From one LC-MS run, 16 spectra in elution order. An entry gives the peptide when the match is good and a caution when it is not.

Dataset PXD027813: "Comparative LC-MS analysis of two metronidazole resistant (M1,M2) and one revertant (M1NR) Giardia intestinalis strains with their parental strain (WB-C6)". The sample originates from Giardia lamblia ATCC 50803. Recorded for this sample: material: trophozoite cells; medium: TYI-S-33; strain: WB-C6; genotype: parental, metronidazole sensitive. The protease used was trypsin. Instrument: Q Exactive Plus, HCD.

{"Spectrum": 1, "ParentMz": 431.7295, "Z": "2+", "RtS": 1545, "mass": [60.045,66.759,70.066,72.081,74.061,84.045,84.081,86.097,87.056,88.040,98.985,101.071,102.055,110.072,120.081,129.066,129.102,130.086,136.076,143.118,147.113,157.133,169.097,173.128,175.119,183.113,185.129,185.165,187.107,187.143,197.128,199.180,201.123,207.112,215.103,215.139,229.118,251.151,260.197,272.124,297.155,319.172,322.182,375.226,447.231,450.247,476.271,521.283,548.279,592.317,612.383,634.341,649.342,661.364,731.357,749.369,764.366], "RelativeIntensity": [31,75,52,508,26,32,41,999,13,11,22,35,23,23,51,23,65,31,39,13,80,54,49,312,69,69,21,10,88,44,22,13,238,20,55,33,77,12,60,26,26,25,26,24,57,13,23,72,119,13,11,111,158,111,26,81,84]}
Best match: LDGTSELK
Confidence: more likely than not
Precursor neutral mass: 861.444 Da
Assigned peaks: S immonium 60.045, T immonium 74.061, E-H2O immonium 84.045, K-NH3 immonium 84.081, L/I immonium 86.097, D immonium 88.040, E immonium 102.055, y1-H2O 129.102, y1-NH3 130.086, y1 147.113, a2 201.123, b2 229.118, y2 260.197, y4 476.271, y6 634.341, y7-H2O 731.357, y7 749.369
Looks chimeric with: VDGAAQFR/2 at m/z 432.22, with y1 175.119, b2 215.103, b3 272.124, y3 450.247, y4 521.283, y5 592.317, y6 649.342, y7 764.366

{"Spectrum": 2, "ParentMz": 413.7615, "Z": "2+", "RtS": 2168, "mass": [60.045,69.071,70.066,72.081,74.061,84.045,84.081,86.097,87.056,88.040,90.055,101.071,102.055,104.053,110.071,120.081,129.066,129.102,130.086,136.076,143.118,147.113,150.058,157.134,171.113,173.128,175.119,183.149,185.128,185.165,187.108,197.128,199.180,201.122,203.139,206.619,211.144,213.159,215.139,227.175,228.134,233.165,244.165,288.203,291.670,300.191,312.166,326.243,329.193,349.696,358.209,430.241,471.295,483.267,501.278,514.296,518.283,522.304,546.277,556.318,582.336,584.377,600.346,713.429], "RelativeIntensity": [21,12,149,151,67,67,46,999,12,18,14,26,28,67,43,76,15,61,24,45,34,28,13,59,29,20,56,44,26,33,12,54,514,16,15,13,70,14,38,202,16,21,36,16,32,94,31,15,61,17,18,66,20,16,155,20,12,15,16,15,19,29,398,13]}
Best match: IIVTQPR
Confidence: about even
Precursor neutral mass: 825.508 Da
Assigned peaks: P immonium 70.066, V immonium 72.081, T immonium 74.061, Q-NH3 immonium 84.045, L/I immonium 86.097, Q immonium 101.071, internal-VT-CO 173.128, y1 175.119, internal-IV-CO 185.165, a2 199.180, internal-VT 201.122, internal-IV 213.159, b2 227.175, y5-H2O^2 291.670, b3 326.243, y4-H2O 483.267, y4 501.278, y5-H2O 582.336, y5 600.346, y6 713.429

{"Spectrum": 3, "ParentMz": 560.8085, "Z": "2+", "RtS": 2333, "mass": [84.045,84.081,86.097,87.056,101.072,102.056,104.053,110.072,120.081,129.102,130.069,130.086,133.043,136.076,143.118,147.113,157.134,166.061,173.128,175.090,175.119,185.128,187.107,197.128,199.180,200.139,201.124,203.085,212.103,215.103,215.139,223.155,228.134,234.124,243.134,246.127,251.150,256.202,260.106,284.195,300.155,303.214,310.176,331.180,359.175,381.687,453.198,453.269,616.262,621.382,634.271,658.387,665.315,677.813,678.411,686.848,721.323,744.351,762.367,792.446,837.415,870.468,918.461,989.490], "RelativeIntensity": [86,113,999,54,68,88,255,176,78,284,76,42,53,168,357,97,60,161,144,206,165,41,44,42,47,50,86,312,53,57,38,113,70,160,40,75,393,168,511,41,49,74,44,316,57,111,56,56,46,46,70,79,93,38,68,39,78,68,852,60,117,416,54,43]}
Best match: LHPDGVDIVR
Confidence: about even
Precursor neutral mass: 1119.602 Da
Assigned peaks: L/I immonium 86.097, H immonium 110.072, y1 175.119, a2 223.155, b2 251.150, y6 658.387, y8 870.468

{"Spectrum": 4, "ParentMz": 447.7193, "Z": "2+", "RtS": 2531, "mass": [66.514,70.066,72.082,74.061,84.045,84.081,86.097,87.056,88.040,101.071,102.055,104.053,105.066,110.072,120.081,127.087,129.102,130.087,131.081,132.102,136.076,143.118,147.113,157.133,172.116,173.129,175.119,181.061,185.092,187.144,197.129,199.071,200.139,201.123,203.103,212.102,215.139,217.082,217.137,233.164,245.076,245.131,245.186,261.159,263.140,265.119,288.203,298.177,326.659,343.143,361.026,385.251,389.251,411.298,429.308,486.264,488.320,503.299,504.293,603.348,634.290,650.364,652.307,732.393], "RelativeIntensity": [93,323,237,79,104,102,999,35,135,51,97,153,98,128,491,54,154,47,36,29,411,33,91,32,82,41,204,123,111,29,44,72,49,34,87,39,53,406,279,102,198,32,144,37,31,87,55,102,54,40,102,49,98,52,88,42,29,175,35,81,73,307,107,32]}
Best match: DEFNTLR
Confidence: more likely than not
Precursor neutral mass: 893.424 Da
Assigned peaks: T immonium 74.061, E-H2O immonium 84.045, L/I immonium 86.097, N immonium 87.056, a1 88.040, E immonium 102.055, F immonium 120.081, y1 175.119, a2 217.082, b2 245.076, y2 288.203, y3 389.251, y4-NH3 486.264, y4 503.299, y5 650.364

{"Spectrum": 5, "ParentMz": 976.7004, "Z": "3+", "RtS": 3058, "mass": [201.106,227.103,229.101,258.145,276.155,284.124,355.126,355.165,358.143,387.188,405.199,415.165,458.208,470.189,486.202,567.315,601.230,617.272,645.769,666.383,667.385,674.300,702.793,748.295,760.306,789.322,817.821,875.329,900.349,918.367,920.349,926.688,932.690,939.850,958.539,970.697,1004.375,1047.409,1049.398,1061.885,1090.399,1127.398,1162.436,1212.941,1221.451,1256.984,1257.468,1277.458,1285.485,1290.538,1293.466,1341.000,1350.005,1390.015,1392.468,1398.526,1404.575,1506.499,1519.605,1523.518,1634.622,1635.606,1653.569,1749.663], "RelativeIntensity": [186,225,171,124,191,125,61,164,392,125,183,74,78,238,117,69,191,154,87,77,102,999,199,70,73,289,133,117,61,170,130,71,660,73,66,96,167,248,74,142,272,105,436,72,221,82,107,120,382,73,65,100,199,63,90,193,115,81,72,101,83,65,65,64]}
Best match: unknown
Precursor neutral mass: 2927.079 Da

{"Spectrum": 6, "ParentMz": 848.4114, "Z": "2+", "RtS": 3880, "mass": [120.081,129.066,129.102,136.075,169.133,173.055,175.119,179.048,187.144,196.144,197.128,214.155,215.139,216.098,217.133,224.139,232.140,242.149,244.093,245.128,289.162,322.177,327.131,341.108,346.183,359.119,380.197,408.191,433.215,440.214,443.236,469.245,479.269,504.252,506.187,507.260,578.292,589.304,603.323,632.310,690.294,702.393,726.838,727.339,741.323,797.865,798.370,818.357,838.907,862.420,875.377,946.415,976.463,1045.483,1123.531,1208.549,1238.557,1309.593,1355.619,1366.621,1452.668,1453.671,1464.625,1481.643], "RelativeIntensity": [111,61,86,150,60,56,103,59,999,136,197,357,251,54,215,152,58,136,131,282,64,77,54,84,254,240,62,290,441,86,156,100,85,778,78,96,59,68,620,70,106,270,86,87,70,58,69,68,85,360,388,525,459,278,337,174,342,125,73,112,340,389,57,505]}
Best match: no reliable match
Precursor neutral mass: 1694.808 Da

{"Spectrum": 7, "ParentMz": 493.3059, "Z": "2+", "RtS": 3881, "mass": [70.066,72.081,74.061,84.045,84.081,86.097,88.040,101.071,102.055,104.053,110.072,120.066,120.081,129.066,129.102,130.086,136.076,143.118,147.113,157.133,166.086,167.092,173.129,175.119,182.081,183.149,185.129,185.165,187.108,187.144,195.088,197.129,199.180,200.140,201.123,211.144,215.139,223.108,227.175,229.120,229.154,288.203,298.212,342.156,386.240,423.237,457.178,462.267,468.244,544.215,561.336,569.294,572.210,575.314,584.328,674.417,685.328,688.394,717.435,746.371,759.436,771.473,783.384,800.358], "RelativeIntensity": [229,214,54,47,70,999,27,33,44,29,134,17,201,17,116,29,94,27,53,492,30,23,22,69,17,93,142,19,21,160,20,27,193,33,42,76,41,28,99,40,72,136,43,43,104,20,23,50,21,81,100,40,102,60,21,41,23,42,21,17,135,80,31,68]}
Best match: TLPLVSSLR
Confidence: highly likely
Formula: C44H80N12O13
Theoretical neutral mass: 984.5968 Da
Precursor neutral mass: 984.597 Da
Order taken from the database: T1-L2
Assigned peaks: P immonium 70.066, V immonium 72.081, a1 74.061, L/I immonium 86.097, internal-SL-CO 173.129, y1 175.119, internal-LP-CO 183.149, internal-VS 187.108, a2 187.144, b2-H2O 197.129, internal-SL 201.123, internal-LP 211.144, b2 215.139, y2 288.203, y7^2 386.240, y4 462.267, y5 561.336, y6 674.417, y7 771.473

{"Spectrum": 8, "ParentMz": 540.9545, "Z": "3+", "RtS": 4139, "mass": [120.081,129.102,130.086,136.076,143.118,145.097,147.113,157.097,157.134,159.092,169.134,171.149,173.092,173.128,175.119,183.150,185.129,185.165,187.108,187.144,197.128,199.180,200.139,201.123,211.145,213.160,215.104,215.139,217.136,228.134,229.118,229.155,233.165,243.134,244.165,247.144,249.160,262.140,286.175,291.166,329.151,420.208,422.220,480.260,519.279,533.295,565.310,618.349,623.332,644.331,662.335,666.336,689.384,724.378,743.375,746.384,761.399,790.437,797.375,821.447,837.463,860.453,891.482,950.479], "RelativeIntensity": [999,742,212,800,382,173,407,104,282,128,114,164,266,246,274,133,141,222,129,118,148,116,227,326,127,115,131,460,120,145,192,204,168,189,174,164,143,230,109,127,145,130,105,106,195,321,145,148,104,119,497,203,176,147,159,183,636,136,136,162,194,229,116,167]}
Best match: YKLPDGSVVESALDK
Confidence: highly likely
Formula: C72H117N17O25
Theoretical neutral mass: 1619.8407 Da
Precursor neutral mass: 1619.842 Da
Order taken from the database: Y1-V8, S11-L13
Assigned peaks: y1-H2O 129.102, y1-NH3 130.086, Y immonium 136.076, y1 147.113, y2 262.140, internal-SVV 286.175, b8-NH3^2 422.220, b9^2 480.260, y5 533.295, y6-H2O 644.331, y6 662.335, b7-H2O 743.375, y7 761.399, b8 860.453
Looks chimeric with: VDEGMSITTAVVEGSK/3 at m/z 541.60, with b2 215.104, y3 291.166, y4 420.208, y5 519.279, y6 618.349, y7 689.384, y9 891.482

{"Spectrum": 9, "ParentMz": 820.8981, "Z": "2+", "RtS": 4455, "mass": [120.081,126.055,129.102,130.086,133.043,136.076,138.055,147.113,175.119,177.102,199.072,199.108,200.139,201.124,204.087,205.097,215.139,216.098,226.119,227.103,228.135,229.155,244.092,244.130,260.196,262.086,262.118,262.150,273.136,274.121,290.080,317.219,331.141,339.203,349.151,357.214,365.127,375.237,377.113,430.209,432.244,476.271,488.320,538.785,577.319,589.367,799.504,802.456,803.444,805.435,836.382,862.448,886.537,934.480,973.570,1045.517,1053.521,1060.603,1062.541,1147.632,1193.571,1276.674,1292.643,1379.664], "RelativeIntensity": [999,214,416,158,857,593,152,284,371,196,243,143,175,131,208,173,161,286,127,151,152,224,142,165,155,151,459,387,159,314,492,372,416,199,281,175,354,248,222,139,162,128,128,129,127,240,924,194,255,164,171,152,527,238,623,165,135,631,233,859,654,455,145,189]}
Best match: GFC(cam)ESSSSPITLISR
Confidence: almost certain
Formula: C69H113N19O25S
Theoretical neutral mass: 1639.7876 Da
Precursor neutral mass: 1639.782 Da
Order taken from the database: G1-F2, P9-I10
Assigned peaks: F immonium 120.081, C(cam) immonium 133.043, y1 175.119, a2 177.102, b2 205.097, y2 262.150, b3 365.127, y3 375.237, internal-C(cam)ES 377.113, y4 488.320, y5 589.367, y7 799.504, y8 886.537, y9 973.570, y10 1060.603, y11 1147.632, y12 1276.674, b13 1379.664

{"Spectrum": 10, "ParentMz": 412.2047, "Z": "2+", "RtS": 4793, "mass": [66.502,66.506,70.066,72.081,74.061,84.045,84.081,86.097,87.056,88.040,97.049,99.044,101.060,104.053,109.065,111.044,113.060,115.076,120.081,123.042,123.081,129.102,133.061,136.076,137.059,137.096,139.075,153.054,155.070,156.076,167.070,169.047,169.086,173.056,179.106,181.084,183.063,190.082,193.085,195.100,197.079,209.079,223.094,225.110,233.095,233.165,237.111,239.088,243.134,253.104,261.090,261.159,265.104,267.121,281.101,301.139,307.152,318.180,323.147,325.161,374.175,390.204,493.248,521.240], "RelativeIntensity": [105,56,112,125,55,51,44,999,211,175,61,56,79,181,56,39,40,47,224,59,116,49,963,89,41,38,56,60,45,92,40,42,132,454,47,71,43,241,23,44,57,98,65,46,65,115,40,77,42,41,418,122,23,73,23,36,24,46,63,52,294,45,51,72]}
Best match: MEIFLGN
Confidence: about even
Precursor neutral mass: 822.395 Da
Assigned peaks: E-H2O immonium 84.045, L/I immonium 86.097, N immonium 87.056, M immonium 104.053, F immonium 120.081, y1 133.061, y2-NH3 173.056, y2 190.082, a2 233.095, internal-IF-CO 233.165, internal-EI 243.134, b2 261.090, internal-IF 261.159, internal-FLG 318.180, b3 374.175, internal-EIF 390.204, a4 493.248, b4 521.240

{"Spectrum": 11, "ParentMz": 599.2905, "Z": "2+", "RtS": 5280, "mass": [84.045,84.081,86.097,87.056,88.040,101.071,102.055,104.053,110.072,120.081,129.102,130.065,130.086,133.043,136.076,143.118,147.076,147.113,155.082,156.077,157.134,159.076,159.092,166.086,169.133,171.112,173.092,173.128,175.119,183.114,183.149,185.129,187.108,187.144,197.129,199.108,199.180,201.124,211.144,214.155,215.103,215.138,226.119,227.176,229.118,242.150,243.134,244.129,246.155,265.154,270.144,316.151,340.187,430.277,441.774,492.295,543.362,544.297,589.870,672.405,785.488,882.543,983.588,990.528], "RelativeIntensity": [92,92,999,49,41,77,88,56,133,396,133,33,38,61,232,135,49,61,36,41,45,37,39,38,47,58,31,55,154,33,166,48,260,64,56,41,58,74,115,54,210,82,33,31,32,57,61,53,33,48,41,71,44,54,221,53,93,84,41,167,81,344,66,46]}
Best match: no peptide assigned
Precursor neutral mass: 1196.566 Da

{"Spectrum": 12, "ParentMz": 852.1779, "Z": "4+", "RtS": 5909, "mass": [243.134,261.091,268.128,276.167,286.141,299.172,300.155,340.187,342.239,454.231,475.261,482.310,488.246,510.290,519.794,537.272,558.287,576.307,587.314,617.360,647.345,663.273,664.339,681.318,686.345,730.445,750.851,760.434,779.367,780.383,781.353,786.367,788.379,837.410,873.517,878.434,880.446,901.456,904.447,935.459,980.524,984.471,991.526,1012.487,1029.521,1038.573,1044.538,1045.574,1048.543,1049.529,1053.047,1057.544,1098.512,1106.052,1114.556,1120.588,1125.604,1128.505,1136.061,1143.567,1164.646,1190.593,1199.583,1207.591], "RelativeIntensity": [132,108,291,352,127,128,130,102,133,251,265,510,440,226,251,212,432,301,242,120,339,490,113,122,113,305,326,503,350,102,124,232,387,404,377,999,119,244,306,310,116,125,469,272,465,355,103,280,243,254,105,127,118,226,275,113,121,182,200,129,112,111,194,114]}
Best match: unknown
Precursor neutral mass: 3404.682 Da

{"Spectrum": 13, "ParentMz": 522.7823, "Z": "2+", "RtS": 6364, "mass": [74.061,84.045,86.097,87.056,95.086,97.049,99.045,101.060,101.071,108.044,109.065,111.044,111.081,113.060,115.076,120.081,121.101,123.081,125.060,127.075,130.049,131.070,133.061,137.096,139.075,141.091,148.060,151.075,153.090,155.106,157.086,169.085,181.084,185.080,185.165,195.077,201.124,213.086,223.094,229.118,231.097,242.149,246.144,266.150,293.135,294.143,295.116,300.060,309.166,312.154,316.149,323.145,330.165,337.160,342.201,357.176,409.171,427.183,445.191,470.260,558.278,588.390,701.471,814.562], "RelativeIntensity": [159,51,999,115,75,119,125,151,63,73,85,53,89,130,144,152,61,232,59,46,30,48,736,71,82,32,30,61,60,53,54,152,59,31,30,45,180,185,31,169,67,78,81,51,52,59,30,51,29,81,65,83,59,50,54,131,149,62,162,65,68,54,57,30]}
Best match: unidentified
Precursor neutral mass: 1043.550 Da

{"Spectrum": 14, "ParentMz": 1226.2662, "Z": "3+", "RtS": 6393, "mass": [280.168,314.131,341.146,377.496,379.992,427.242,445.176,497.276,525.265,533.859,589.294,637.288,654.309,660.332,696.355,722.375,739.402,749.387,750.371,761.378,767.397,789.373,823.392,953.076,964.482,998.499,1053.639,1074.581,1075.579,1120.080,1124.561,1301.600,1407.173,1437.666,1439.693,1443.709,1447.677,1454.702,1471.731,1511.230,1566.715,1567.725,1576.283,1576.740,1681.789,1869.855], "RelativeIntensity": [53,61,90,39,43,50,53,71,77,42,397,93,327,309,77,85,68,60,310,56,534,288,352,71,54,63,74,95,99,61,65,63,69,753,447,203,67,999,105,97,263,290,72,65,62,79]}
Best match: no confident match
Precursor neutral mass: 3675.777 Da

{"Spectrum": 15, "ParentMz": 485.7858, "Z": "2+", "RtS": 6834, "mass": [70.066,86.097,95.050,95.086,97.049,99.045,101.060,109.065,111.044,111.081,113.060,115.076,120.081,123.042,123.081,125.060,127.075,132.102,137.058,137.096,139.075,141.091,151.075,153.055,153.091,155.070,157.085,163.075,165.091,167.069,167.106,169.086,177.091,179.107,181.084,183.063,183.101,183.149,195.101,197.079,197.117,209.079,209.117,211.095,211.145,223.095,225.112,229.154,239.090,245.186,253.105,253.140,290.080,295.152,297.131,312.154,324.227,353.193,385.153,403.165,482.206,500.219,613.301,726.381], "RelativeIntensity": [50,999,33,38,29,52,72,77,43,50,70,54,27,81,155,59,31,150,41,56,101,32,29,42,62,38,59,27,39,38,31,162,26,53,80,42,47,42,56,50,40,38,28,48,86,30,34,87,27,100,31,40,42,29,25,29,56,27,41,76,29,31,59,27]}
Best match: unidentified
Precursor neutral mass: 969.557 Da

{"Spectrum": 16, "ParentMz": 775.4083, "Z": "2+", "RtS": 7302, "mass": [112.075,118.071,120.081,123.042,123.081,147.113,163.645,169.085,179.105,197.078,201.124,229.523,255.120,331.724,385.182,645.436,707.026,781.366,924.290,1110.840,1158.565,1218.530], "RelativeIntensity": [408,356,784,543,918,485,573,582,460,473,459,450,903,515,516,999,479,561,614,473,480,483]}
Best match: no reliable match
Precursor neutral mass: 1548.802 Da